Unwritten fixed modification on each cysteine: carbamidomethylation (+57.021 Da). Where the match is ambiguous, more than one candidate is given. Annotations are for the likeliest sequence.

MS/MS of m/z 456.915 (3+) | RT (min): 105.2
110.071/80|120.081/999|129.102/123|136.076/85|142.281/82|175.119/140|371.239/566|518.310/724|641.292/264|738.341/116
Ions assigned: 175.119 is y1; 371.239 is y3; 518.310 is y4; 641.292 is b5; 738.341 is b6; 120.081 is F immonium; 136.076 is Y immonium
Top hit: SFKYDPIFPVR
ID confidence: almost certain, 99%
Modified residues: none
Matched intensity: 91%
Precursor neutral mass: 1367.723 Da
Residues whose order the peaks leave open: S1-D5, P9-V10

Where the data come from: Organism(s): Caenorhabditis elegans. The sample: material: whole animals, neuronal proteins labelled by TurboID; genotype: pan-neuronal pkc-1(A160E) gain of function; pan-neuronal TurboID; time: young adult; extract: streptavidin-enriched proteins, total peptides. Protein digestion was performed with trypsin. The mass spectrometer used was Q Exactive HF, with HCD as the fragmentation method.